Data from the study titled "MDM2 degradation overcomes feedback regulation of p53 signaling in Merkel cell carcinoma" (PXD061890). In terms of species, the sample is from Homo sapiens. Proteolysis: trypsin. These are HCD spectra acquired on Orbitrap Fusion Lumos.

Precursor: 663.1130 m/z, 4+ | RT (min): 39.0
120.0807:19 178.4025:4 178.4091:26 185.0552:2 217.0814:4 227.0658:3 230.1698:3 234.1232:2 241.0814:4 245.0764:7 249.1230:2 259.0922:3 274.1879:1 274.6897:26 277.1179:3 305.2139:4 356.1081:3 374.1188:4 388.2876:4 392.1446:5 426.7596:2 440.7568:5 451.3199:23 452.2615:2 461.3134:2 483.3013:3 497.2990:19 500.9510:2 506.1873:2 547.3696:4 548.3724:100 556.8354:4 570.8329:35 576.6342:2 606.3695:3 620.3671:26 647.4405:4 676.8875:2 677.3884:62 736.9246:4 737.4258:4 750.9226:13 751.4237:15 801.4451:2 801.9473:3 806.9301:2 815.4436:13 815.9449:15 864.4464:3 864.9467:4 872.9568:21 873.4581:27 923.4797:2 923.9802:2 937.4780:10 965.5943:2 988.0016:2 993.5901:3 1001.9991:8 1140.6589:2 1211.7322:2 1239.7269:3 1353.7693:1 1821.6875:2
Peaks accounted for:
ion	m/z
immonium F	120.0807
internal ED-CO	217.0814
internal ED-H2O	227.0658
internal EE-H2O	241.0814
internal ED	245.0764
internal FE-CO	249.1230
internal EE	259.0922
y2^2+	274.6897
internal FE	277.1179
cleaved tag	305.2139
internal EDE-H2O	356.1081
internal EDE	374.1188
internal FED	392.1446
b5^2+	440.7568
y1	451.3199
b1	461.3134
b6^2+	497.2990
b10^3+	500.9510
internal NFED	506.1873
y2	548.3724
b7^2+	570.8329
b8^2+	620.3671
y3	647.4405
b9^2+	677.3884
b10^2+	750.9226
b10^2+ isotope	751.4237
b11-NH3^2+	806.9301
b11^2+	815.4436
b11^2+ isotope	815.9449
b12-NH3^2+	864.4464
b12-NH3^2+ isotope	864.9467
b12^2+	872.9568
b12^2+ isotope	873.4581
b13^2+	937.4780
a6	965.5943
b6	993.5901
b14^2+	1001.9991
b7	1140.6589
a8	1211.7322
b8	1239.7269
b9	1353.7693
Call: (tmtpro)-RPHNAIFVNFEDEEVPK(tmtpro)
Certainty: 99%
Modified residues: a TMTpro tag on the N-terminus and a TMTpro tag on K17
Chemical formula: C108[13C]14H187N27[15N]4O34
Precursor mass error: +0.8 ppm
Bonds covered: 13 of 16
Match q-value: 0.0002
Source protein: General transcription factor 3C polypeptide 5 (GTF3C5, Q9Y5Q8)
Observed mass: 2648.423 Da
Residues the ladder does not order: P2-A5